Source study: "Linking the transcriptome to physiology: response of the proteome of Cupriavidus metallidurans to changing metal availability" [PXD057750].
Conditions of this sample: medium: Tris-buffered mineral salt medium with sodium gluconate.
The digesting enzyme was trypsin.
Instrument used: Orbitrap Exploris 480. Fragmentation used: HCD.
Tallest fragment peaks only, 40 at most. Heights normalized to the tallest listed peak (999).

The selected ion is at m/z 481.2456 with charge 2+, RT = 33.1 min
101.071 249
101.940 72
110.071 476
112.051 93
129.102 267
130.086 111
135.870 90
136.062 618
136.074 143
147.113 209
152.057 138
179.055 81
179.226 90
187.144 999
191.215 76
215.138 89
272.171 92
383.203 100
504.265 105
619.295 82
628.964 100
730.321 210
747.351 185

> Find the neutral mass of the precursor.
Using (m/z − 1.00728) × 2, the mass is 960.477 Da.

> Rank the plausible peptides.
#1 TLQDDIEK [almost certain, 99%]

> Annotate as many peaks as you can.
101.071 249 imm(Q)
101.940 72 unknown
110.071 476 unknown
112.051 93 unknown
129.102 267 y1-H2O
130.086 111 y1-NH3
135.870 90 unknown
136.062 618 unknown
136.074 143 unknown
147.113 209 y1
152.057 138 unknown
179.055 81 unknown
179.226 90 unknown
187.144 999 a2
191.215 76 unknown
215.138 89 b2
272.171 92 unknown
383.203 100 unknown
504.265 105 y4
619.295 82 y5
628.964 100 unknown
730.321 210 y6-NH3
747.351 185 y6

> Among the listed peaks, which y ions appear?
y1, y4, y5 and y6.

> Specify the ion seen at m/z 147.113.
m/z 147.113 represents y1, namely the last residue (K), charge 1+.

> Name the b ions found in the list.
b2.